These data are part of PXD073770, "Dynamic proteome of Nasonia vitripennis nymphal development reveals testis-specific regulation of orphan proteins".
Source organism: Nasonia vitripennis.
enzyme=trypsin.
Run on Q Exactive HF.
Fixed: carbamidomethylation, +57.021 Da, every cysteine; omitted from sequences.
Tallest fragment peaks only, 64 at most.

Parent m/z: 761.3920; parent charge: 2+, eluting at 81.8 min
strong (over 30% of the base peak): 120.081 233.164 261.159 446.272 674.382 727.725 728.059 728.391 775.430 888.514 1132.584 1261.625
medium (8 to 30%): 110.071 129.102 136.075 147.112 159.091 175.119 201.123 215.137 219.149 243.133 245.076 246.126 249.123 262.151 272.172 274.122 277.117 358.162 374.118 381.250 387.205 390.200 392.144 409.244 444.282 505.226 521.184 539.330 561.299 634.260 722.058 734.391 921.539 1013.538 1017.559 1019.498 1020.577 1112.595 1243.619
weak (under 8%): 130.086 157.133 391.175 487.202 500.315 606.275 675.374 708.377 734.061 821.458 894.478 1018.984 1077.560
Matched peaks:
175.12	y1
262.15	y2
446.27	y4
561.30	y5
674.38	y6
775.43	y7
888.51	y8
1017.56	y9
1132.58	y10
1261.63	y11
261.16	b2
390.20	b3
505.23	b4
1243.62	y11-18
233.16	a2
201.12	internal LS
215.14	internal IT
243.13	internal EI
245.08	internal ED
249.12	internal FE-28
277.12	internal FE
358.16	internal DEI
374.12	internal EDE
392.14	internal FED
487.20	internal EDEI
521.18	internal FEDE
120.08	Imm-F
Proposed peptides:
1. LFEDEITLDALSR (prob. 99%)
Modifications: none
Elemental formula: C67H108N16O24
Calculated mass: 1520.7722 Da
Share of listed intensity explained: 57%
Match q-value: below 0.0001
Observed mass: 1520.769 Da
Residues the ladder does not order: L1-F2, A10-L11